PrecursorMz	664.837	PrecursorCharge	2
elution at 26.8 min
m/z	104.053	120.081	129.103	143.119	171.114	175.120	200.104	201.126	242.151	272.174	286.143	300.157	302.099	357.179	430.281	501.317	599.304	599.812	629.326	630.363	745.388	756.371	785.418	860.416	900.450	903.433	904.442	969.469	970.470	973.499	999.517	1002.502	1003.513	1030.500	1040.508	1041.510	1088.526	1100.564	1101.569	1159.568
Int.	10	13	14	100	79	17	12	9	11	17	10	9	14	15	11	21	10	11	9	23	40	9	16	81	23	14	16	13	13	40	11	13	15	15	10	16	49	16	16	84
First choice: MPTVDGVIDEPR (very likely, 90%)
Modified residues: none
Chemical formula: C56H93N15O20S
Share of listed intensity explained: 13%
Bonds covered: 7 of 11
Protein match: Aldo/keto reductase (C3Y92_07475, A0A4P6HKP2)
Location: 23-34
Measured neutral mass: 1327.659 Da
Fragment annotation: imm M = 104.053, y1 = 175.120, y2 = 272.174, y5 = 629.326, y7 = 785.418, y8 = 900.450, y9 = 999.517, y10 = 1100.564
Probably mixed in: LAGQRDDFVVLDADVAGGTGTHHFR/4 at m/z 664.34, with b3 = 242.151, b7 = 756.371, b8 = 903.433, y9 = 969.469, b9 = 1002.502, y10 = 1040.508, b10 = 1101.569

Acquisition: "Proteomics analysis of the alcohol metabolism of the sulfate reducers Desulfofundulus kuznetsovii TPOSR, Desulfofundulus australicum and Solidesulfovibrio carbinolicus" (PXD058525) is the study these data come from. Recorded for this sample: material: cells; genotype: wild type; treatment: electron donor: methanol; dose: 20 mM; medium: sulfate basal medium with cobalt and vitamin B12; time: mid-exponential phase. Protease: trypsin. Which instrument and fragmentation? Orbitrap Exploris 480 and HCD.